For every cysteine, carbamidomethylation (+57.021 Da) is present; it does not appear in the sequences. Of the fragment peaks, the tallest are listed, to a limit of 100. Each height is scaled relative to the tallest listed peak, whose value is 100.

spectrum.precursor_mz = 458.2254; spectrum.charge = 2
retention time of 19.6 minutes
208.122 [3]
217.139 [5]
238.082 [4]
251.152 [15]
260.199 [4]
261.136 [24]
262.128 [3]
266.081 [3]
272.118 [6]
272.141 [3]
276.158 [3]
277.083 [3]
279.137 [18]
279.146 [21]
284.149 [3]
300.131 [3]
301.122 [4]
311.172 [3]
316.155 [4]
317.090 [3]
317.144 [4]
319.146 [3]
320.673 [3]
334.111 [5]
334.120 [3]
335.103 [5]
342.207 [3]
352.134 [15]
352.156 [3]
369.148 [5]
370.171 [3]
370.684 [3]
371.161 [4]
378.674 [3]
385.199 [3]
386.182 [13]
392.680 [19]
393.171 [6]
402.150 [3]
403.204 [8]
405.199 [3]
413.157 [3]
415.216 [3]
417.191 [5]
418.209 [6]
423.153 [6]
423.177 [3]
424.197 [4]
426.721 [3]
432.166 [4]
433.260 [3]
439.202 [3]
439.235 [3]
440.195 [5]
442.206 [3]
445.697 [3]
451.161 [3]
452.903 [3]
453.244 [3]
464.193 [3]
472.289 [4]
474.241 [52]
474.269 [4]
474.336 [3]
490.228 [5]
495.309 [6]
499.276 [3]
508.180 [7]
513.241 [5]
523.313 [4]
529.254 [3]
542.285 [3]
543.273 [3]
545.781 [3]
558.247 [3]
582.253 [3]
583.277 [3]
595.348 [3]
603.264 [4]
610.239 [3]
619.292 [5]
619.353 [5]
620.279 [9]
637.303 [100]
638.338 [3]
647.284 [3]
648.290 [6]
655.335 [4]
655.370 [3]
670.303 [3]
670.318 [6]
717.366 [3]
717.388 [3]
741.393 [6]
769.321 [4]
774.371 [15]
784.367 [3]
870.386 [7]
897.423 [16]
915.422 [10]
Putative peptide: [Formyl]-LHYANNR (0.80)
Precursor neutral mass: 914.436 Da
Explained peaks: 251.15 is a2 | 261.14 is b2-H2O | 279.15 is b2 | 300.13 is int ANN | 386.18 is y3-NH3 | 403.20 is y3 | 424.20 is b3-H2O | 442.21 is b3 | 474.24 is y4 | 513.24 is b4 | 620.28 is y5-NH3 | 637.30 is y5 | 774.37 is y6

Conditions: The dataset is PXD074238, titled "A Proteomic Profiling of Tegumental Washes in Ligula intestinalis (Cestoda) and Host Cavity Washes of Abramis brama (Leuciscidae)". Recorded for this sample: extract: PBS wash with protease inhibitors. The digest was prepared with trypsin. Spectrometer: timsTOF Pro.